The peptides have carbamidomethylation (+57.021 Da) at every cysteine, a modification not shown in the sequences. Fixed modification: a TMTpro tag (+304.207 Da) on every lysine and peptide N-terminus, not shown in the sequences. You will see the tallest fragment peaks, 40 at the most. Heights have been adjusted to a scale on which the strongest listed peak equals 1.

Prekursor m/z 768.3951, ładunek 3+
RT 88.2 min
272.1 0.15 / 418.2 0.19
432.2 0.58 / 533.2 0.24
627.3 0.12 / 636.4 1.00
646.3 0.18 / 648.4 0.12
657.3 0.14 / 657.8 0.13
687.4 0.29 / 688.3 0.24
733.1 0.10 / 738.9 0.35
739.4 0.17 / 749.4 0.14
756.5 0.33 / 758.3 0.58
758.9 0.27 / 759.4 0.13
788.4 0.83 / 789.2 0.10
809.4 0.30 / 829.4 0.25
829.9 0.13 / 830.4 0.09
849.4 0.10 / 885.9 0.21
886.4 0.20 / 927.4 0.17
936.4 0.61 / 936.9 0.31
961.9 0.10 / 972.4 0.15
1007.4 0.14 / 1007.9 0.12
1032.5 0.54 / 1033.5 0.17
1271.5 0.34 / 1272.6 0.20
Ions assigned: y2 272.1 | y3 432.2 | y4 533.2 | y5 646.3 | y6 809.4 | y7 972.4 | y10 1271.5 | y10²⁺ 636.4 | y12²⁺ 758.3 | b1 418.2 | b4 687.4 | b5 788.4 | b7 1032.5 | b12²⁺ 829.4 | b14²⁺ 936.4 | y10-H2O²⁺ 627.3 | y12-H2O²⁺ 749.4 | b10-H2O²⁺ 657.3 | b11-H2O²⁺ 738.9 | b14-H2O²⁺ 927.4 | b15-H2O²⁺ 1007.4 | b13²⁺ or y15-H2O²⁺ 885.9 | b7 iso1 1033.5 | y10 iso1 1272.6
Potential peptides: {"LPDGTPFPTTYYLTCPR": "99%"}
Mods: only the fixed ones
Chemical formula: C100[13C]7H160N22[15N]2O30S
Monoisotopic mass: 2302.1628 Da
Error: +0.3 ppm
Backbone bonds with an ion: 10 of 16
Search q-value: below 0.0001
From protein: Putative toxin to DivIC (KY5_3291c, A0A291Q9D8)
Protein positions: 53-69
Precursor neutral mass: 2302.163 Da
Order not fixed by the main ion series: P2-G4, P6-F7, P8-T10, P16-R17

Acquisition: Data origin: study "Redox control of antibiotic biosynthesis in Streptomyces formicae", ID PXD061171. Derived from Streptomyces formicae. Sample details: material: whole-cell biomass; medium: SFM agar; time: 5 days growth. Proteolysis was carried out with trypsin. Instrument and fragmentation method: Orbitrap Eclipse, CID. MS2 resolution: low (0.5 m/z tolerance).